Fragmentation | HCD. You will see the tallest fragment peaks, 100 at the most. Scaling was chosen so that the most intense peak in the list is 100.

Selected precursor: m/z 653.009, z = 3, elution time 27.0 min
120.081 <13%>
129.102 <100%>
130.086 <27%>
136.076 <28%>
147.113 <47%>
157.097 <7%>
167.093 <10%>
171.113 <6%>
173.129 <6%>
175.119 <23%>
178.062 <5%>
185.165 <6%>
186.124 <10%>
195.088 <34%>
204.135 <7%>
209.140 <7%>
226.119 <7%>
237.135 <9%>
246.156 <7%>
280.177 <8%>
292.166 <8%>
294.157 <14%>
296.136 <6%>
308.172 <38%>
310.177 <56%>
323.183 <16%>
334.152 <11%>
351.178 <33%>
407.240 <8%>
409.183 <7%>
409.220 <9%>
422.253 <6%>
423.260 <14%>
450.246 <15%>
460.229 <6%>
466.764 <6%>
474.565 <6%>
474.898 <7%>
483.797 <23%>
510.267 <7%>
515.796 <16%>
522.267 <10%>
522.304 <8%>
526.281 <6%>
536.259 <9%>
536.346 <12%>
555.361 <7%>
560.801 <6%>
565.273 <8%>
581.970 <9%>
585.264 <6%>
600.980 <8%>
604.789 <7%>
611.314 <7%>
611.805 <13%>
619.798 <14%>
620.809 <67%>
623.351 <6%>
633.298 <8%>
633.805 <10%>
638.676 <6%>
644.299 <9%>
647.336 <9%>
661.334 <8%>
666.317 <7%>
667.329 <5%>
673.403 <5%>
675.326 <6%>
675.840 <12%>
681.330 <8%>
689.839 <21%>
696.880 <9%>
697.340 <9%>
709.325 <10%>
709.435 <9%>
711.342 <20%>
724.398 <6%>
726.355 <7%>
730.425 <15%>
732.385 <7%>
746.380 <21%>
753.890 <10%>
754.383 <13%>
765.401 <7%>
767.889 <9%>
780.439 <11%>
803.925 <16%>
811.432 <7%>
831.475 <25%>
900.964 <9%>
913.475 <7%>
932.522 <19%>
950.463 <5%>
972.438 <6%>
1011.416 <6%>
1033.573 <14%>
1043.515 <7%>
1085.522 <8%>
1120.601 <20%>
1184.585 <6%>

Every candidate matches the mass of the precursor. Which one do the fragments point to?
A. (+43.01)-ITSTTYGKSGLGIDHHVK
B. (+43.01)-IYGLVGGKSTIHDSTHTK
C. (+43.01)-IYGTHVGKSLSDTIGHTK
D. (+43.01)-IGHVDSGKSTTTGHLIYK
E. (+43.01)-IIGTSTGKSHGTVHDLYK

(D)

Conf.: 99%
Annotation: a1 129.102; y2 310.177; y1 147.113; int(GHL) 308.172; int(GH) 195.088; b3 351.178; Y immonium 136.076; y1-NH3 130.086; y7 831.475; y10 1120.601; b14^2+ 711.342; y8 932.522; a3 323.183; y15^2+ 803.925; y6 730.425; b4 450.246; int(GHV) 294.157; y9 1033.573; y3 423.260; y4 536.346; a2 186.124; int(GH-CO) 167.093; b7 709.325; b13-H2O^2+ 633.805; y16^3+ 581.970; y17^2+ 900.964; int(TGHL) 409.220; int(HV) 237.135; y13^2+ 696.880; b15^2+ 767.889; precursor-NH3^3+ 647.336; y17^3+ 600.980; a7 681.330; b5 565.273; y7-H2O^2+ 407.240; y2-H2O 292.166; b1 157.097; int(HV-CO) 209.140; int(GHVD) 409.183; y10^2+ 560.801; y8^2+ 466.764; int(TGH) 296.136; a4 422.253; y5 673.403